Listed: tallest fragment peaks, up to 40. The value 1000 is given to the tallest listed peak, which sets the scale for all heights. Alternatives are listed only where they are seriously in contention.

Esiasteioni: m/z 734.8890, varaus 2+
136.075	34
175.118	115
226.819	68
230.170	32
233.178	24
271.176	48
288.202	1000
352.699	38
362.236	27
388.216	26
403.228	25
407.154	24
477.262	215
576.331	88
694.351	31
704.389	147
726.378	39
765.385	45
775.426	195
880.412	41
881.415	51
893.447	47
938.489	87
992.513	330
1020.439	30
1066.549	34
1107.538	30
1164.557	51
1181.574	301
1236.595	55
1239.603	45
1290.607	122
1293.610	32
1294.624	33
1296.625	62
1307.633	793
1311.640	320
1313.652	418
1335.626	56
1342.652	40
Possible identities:
1. (tmtpro)-GDVQAYQDIR [0.99]
Modified residues: a TMTpro tag on the N-terminus
Calculated monoisotopic mass: 1467.7642 Da
Error: -0.5 ppm
Share of listed intensity explained: 56%
Cleavages seen: 9 of 9
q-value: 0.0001
Ions assigned:
136.075 → Y immonium
175.118 → y1
271.176 → y2-NH3
288.202 → y2
362.236 → b1
403.228 → y3
407.154 → internal YQD
477.262 → b2
576.331 → b3
694.351 → y5
704.389 → b4
726.378 → prec-NH3^2+
765.385 → y6
775.426 → b5
893.447 → y7
938.489 → b6
992.513 → y8
1066.549 → b7
1107.538 → y9
1164.557 → b8-NH3
1181.574 → b8

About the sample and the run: Proteins were proteolysed with trypsin. Instrument: Orbitrap Fusion Lumos.